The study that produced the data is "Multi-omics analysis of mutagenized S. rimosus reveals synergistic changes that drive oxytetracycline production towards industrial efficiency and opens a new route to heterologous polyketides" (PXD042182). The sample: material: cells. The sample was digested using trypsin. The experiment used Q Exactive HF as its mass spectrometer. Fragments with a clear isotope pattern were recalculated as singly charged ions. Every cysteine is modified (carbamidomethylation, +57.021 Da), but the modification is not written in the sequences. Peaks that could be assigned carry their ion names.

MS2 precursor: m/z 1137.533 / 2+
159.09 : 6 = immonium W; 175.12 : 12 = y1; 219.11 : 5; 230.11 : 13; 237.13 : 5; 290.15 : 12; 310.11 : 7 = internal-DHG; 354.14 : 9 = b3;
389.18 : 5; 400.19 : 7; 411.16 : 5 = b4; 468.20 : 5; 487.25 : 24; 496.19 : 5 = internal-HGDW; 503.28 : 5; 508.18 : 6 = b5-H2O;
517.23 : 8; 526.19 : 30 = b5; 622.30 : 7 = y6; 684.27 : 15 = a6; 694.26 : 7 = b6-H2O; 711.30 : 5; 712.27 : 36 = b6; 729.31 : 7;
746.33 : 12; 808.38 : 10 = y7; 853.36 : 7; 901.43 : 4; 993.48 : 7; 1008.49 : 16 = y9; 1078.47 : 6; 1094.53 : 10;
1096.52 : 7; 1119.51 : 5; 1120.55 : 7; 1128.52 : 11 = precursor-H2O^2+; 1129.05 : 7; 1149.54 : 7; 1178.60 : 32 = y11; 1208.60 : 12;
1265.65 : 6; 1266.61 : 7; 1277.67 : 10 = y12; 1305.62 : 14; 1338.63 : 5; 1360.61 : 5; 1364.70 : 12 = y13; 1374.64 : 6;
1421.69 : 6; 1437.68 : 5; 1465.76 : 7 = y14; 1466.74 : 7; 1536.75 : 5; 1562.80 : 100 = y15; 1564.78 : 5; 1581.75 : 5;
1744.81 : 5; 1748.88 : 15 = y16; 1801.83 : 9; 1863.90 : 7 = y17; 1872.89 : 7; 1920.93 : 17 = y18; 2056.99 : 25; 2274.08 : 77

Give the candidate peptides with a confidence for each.
TDHGDWPTSVGLSLWGTSAMR (almost certain)

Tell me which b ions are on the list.
b3, b4, b5 and b6.

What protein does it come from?
Aerobic cobaltochelatase subunit CobN (cobN, A0ABY3Z2L9), residues 863 to 883.

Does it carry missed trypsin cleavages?
There are none.